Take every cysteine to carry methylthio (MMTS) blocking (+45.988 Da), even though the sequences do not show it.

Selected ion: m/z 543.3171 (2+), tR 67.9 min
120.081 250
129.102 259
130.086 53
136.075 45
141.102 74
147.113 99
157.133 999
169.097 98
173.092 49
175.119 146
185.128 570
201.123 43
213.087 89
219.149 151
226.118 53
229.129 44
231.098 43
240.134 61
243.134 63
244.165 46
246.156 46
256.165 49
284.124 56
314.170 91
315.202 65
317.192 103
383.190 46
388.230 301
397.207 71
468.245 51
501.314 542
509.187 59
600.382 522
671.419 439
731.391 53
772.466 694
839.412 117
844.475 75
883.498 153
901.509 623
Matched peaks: [(157.133, "a2"), (772.466, "y8"), (901.509, "y9"), (185.128, "b2"), (501.314, "y5"), (600.382, "y6"), (671.419, "y7"), (388.230, "y4"), (883.498, "y9-H2O"), (175.119, "y1"), (317.192, "y3"), (314.170, "b3"), (213.087, "int. ET-H2O"), (397.207, "b4-H2O"), (243.134, "int. LE"), (468.245, "b5-H2O"), (173.092, "int. TA"), (256.165, "int. LAA"), (246.156, "y2"), (229.129, "y2-NH3"), (231.098, "int. ET")]
Possible identities:
- ALETAVLAAAR, 0.99
PTMs: none
Precursor error: -4.1 ppm
Intensity explained: 77%
Backbone bonds with an ion: 9 of 10
Neutral mass: 1084.620 Da

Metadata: organism=Marchantia polymorpha. Digestion enzyme: trypsin. Which instrument and fragmentation? Orbitrap Exploris 480 and HCD.